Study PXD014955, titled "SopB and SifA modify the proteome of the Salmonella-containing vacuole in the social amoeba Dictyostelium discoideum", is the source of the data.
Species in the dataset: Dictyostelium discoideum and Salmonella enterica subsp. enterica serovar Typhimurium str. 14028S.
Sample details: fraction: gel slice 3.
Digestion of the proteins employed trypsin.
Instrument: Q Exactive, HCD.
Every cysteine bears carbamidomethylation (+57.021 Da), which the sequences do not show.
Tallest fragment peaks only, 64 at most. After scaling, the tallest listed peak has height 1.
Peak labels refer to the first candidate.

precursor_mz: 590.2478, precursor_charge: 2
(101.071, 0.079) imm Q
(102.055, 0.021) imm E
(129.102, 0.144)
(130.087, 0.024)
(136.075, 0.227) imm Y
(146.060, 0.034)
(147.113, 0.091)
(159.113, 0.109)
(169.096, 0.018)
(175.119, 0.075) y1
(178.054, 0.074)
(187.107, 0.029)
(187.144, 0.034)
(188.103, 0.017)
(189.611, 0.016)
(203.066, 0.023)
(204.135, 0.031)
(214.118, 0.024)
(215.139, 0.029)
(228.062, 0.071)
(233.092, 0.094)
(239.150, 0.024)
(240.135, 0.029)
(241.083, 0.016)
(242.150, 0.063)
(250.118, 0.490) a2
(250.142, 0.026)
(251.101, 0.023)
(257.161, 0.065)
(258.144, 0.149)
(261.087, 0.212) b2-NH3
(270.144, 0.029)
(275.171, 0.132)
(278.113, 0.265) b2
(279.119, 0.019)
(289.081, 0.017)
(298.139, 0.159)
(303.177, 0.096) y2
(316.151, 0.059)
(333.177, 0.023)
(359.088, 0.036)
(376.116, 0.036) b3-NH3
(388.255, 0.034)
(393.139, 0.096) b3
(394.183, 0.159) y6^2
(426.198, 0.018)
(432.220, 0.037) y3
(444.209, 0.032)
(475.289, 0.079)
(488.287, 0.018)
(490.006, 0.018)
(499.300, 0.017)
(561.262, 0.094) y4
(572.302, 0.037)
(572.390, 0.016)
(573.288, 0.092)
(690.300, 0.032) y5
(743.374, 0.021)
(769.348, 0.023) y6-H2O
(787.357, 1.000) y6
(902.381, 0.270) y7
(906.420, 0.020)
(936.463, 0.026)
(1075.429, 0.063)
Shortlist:
* NYDPEEEQR (0.99)
Molecular formula: C48H70N14O21 | Mass error: -2.5 ppm | Matched intensity: 59% | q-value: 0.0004 | From protein: RING finger protein 17 (snd1, Q54WH0) | Location: 658-666 | Species: Dictyostelium discoideum | Neutral mass: 1178.481 Da | Residues whose order the peaks leave open: N1-Y2